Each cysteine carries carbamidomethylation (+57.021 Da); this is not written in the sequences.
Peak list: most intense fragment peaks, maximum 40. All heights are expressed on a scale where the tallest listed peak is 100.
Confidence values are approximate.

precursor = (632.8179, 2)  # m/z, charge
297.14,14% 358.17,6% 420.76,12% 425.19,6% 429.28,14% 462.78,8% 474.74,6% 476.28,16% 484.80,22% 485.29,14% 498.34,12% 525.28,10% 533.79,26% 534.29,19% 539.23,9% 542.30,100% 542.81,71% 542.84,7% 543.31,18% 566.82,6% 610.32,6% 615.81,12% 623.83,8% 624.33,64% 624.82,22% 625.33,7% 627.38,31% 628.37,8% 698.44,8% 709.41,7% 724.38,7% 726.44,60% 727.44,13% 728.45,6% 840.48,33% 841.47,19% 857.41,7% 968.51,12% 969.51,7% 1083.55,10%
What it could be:
1. KRAAAEVNQDY	99%
PTMs: none | Elemental formula: C53H85N17O19 | Calculated mass: 1263.6208 Da | Precursor mass error: +0.4 ppm | Source protein: Fumarate hydratase, mitochondrial (FH, P07954) | Location: 100-110 | Protein's organism: Homo sapiens
Peak annotations:
mz,ion
297.14,y2
420.76,b8(2+)
425.19,y3
484.80,b9(2+)
498.34,b5
539.23,y4
542.30,b10(2+)
610.32,b6-NH3
623.83,prec-H2O(2+)
627.38,b6
628.37,b6+i
698.44,a7
709.41,b7-NH3
726.44,b7
727.44,b7+i
840.48,b8
841.47,b8+i
968.51,b9
969.51,b9+i
1083.55,b10

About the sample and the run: The sample was prepared from Homo sapiens. Conditions of this sample: material: neural retina; clinical group: healthy (no visual impairment). Peptides were produced with chymotrypsin as the protease. Instrument for these spectra: timsTOF Pro 2. Fragment tolerance: 0.5 m/z.